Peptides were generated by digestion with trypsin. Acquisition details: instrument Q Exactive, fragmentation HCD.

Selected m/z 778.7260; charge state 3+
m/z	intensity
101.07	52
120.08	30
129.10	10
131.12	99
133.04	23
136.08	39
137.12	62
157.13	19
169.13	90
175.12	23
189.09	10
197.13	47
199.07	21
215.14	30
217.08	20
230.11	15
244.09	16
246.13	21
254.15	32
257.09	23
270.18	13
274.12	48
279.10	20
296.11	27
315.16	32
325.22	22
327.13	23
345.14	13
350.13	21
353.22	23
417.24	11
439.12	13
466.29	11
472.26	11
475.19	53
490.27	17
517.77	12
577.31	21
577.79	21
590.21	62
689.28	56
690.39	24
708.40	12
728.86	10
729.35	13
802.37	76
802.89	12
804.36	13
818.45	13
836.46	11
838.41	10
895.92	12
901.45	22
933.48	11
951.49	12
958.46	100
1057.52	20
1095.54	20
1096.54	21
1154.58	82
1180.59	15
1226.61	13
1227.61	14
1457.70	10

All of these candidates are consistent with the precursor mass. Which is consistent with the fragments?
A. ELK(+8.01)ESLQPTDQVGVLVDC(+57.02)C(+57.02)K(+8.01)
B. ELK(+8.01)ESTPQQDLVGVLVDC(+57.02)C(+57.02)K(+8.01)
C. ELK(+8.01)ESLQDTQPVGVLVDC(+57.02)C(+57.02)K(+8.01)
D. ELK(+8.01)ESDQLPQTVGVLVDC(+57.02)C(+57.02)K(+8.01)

Selected: C, ELK(+8.01)ESLQDTQPVGVLVDC(+57.02)C(+57.02)K(+8.01). Compare the matched b and y ions: 11 for A, 9 for B, 13 for C and 11 for D.

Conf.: high
Labelled peaks: 315.16 y(2) | 475.19 y(3) | 590.21 y(4) | 689.28 y(5) | 802.37 y(6) | 958.46 y(8) | 1057.52 y(9) | 1154.58 y(10) | 577.79 y(10)++ | 708.40 b(6) | 836.46 b(7) | 951.49 b(8) | 1180.59 b(10) | 137.12 y(1)-H2O | 490.27 b(4)-H2O | 577.31 b(5)-H2O | 690.39 b(6)-H2O | 818.45 b(7)-H2O | 933.48 b(8)-H2O | 517.77 b(9)-H2O++ | 215.14 a(2) | 169.13 internal-PV-CO | 189.09 internal-ES-CO | 197.13 internal-PV | 199.07 internal-ES-H2O | 217.08 internal-ES | 230.11 internal-TQ | 244.09 internal-QD | 254.15 internal-PVG | 270.18 internal-GVL | 327.13 internal-QDT-H2O | 345.14 internal-QDT | 353.22 internal-PVGV | 101.07 immonium Q | 133.04 immonium C(cam)